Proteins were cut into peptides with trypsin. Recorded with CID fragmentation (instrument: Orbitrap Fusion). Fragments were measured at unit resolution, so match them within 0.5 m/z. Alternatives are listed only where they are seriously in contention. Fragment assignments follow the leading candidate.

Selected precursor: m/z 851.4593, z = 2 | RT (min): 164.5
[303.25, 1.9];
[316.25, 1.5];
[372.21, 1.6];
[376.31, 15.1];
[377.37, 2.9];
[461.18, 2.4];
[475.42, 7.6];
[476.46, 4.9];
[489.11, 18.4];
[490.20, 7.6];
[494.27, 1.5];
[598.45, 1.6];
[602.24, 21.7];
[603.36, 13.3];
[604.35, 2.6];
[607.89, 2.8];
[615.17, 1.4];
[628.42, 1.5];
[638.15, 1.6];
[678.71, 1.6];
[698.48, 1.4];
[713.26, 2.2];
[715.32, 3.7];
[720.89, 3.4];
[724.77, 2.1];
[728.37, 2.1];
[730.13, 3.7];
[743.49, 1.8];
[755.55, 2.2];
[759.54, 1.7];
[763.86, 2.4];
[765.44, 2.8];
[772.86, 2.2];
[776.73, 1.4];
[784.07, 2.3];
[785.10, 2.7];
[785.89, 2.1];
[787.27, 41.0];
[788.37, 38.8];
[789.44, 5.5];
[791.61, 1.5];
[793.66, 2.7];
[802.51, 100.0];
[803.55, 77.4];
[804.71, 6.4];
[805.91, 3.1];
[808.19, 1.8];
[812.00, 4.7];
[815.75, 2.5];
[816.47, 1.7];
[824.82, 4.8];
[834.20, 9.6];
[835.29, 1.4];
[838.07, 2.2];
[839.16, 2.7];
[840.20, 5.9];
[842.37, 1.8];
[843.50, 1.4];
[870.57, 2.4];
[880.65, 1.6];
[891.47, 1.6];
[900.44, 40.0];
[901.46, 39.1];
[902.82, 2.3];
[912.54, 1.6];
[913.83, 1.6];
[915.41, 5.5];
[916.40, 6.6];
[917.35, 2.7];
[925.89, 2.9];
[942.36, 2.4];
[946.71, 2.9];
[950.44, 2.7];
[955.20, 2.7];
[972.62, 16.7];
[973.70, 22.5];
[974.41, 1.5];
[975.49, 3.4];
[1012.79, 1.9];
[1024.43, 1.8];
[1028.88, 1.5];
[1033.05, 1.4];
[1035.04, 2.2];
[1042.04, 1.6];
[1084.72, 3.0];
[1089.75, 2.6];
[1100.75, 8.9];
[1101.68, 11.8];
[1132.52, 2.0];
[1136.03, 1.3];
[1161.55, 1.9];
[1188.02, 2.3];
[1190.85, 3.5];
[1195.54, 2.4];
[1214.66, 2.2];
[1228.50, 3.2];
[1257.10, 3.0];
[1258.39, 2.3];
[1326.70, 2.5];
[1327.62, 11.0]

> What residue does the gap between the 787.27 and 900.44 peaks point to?
The spacing comes out at 113.17. That corresponds to leucine or isoleucine (L/I), residue mass 113.08.

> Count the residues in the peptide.
The peptide is 12 residues long.

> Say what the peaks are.
376.31 is y(1), 475.42 is y(2), 802.51 is y(5), 972.62 is y(7), 1100.75 is y(8), 489.11 is b(3), 602.24 is b(4), 787.27 is b(6), 900.44 is b(7), 1326.70 is b(11), 713.26 is b(5)-17, 461.18 is a(3), 377.37 is y(1)+i, 490.20 is b(3)+i

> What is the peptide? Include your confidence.
[Acetyl]-MEWIQGLPTEVK[TMT6plex], confident, 99%

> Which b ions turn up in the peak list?
b3, b4, b6, b7 and b11.

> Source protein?
Uncharacterized protein (PAPYR_3084, A0ABQ8UNR6), residues 1 to 12.

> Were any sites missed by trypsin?
Zero.